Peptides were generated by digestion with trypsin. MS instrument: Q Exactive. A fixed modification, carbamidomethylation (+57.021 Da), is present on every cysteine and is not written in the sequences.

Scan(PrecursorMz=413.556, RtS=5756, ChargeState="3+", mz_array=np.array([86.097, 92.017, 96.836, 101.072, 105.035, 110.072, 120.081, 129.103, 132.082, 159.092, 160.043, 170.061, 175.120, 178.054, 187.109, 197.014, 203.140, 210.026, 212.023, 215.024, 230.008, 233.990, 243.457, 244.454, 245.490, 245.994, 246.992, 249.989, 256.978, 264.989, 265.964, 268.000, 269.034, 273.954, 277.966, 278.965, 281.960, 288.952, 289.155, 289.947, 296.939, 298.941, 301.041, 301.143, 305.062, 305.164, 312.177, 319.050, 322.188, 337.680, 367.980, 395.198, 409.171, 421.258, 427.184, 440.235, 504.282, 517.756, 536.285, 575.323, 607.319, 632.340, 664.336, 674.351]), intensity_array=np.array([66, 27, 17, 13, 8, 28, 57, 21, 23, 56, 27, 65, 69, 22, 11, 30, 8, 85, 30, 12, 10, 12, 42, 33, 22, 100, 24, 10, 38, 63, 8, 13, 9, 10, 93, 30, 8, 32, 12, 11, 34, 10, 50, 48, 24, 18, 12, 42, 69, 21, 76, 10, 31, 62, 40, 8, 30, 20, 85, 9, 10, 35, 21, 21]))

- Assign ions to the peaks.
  [(175.120, "y1"), (322.188, "y2"), (421.258, "y3"), (536.285, "y4"), (607.319, "y5"), (664.336, "y6"), (504.282, "b4"), (575.323, "b5"), (632.340, "b6"), (305.164, "y2-NH3"), (86.097, "imm L/I"), (120.081, "imm F")]

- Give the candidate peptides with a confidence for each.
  {"KLFDAGADVFR": 0.99}